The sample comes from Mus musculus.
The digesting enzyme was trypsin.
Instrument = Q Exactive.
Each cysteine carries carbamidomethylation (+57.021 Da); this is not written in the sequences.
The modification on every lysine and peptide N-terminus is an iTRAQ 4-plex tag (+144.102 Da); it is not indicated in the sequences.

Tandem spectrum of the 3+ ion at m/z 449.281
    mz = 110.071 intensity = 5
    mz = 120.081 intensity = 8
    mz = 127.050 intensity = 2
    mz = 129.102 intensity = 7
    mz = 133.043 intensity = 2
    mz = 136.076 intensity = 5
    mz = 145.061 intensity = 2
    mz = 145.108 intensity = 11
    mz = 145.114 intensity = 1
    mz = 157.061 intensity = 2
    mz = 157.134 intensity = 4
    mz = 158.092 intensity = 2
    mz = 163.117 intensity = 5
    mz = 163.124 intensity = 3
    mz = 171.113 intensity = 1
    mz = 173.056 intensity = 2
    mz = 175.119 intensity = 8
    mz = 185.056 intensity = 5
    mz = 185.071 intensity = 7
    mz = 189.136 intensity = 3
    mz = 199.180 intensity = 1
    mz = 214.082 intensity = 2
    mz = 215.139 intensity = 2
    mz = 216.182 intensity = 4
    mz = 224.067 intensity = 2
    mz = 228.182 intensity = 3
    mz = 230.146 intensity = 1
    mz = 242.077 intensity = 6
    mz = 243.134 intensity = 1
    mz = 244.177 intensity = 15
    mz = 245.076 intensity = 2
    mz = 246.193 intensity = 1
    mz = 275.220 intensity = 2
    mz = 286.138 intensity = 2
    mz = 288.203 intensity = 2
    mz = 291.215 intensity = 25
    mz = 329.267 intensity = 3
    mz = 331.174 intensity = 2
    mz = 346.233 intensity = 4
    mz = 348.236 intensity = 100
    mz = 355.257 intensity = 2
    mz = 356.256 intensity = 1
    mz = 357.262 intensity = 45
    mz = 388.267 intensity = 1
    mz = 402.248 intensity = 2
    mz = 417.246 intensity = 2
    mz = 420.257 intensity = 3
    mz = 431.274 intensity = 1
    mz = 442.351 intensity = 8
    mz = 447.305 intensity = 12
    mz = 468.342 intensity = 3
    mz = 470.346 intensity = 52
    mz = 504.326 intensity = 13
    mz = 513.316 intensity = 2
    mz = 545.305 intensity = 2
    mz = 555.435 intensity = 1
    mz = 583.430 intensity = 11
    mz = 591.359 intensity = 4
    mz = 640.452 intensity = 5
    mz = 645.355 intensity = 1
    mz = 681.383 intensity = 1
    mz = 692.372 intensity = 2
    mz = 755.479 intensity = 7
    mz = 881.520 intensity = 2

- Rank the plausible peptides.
  VIILGDSGVGK
P(correct): 99%

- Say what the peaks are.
  127.050 -> SG-H2O internal, 145.061 -> SG internal, 145.108 -> tag ion, 171.113 -> LG internal, 173.056 -> GD internal, 216.182 -> a1, 244.177 -> b1, 286.138 -> LGD internal, 291.215 -> y1, 329.267 -> a2, 348.236 -> y2, 357.262 -> b2, 442.351 -> a3, 447.305 -> y3, 470.346 -> b3, 504.326 -> y4, 555.435 -> a4, 583.430 -> b4, 591.359 -> y5, 640.452 -> b5, 755.479 -> b6, 881.520 -> b8-H2O

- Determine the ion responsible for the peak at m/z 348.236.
  The peak at m/z 348.236 is assigned to y2, which represents the last 2 residues (GK), charge 1+.

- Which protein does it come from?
  Ras-related protein Rab-7a (Rab7a, P51150), residues 11 to 21.

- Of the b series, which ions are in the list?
  b1, b2, b3, b4, b5 and b6.